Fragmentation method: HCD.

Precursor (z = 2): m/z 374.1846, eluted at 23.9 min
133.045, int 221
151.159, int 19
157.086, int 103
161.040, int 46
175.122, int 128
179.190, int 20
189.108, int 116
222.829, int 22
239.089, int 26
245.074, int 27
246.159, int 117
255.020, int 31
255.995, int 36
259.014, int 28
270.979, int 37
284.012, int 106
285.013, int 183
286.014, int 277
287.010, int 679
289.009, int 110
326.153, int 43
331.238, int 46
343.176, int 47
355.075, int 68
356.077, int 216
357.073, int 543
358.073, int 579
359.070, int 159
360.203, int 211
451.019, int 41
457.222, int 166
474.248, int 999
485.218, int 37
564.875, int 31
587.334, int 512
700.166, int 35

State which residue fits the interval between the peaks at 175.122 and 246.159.
The interval measures 71.037 and matches alanine (A), residue mass 71.037.

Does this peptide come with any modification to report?
Yes. Mods: carbamidomethylation on C1.

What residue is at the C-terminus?
Arginine, R.

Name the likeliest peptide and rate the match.
C[+57.0215]LNNAR
Posterior probability: 99%
Other contenders: none

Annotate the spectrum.
  133.045 a(1)
  175.122 y(1)
  246.159 y(2)
  343.176 y(3)-NH3
  360.203 y(3)
  457.222 y(4)-NH3
  474.248 y(4)
  587.334 y(5)